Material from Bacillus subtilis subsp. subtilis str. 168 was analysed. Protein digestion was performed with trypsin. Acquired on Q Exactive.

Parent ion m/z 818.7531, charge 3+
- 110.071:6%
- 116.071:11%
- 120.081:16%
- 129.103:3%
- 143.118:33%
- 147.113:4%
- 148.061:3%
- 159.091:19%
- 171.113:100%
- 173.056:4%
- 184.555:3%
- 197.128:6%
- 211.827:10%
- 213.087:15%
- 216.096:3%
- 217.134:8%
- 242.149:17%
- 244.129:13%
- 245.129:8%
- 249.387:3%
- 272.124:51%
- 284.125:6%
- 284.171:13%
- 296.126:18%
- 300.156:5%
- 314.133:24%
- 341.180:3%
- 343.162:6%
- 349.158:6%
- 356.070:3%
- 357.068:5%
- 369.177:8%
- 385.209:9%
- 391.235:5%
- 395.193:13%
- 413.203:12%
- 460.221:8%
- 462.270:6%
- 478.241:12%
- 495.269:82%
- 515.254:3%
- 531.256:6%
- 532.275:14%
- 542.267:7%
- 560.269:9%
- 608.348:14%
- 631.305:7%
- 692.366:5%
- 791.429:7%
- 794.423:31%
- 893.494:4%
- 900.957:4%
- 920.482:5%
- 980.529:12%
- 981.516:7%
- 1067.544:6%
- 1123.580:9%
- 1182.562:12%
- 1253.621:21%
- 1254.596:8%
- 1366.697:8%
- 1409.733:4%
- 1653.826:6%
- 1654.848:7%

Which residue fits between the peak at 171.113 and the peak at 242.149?
Here the gap is 71.036, a match for alanine (A) with its residue mass of 71.037.

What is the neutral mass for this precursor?
The value is 2453.237 Da, the product of (m/z − 1.00728) and 3.

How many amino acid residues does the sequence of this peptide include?
Peptide length = 22 residues.

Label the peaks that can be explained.
b2 (171.113) | y4 (495.269) | a2 (143.118) | y6 (794.423) | internal-PDT (314.133) | immonium W (159.091) | internal-PDT-H2O (296.126) | b3 (242.149) | immonium F (120.081) | internal-PD (213.087) | y5 (608.348) | y2 (284.171) | y4-NH3 (478.241) | internal-PDTV (413.203) | y8 (980.529) | internal-PDTVF (560.269) | y9 (1123.580) | internal-PFSQ (460.221) | internal-FP-CO (217.134) | internal-FP (245.129) | immonium H (110.071) | internal-PFSQA (531.256) | internal-APD (284.125) | y14 (1653.826) | internal-QAE(+14.02) (343.162) | internal-PNH (349.158) | y15++ (900.957) | y12 (1409.733) | y7 (893.494) | y1 (147.113) | internal-SQ (216.096) | y1-H2O (129.103)

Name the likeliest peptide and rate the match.
VAAPDTVFPFSQAE(+14.02)SVWLPNHK
Assignment confidence: fairly high, 90%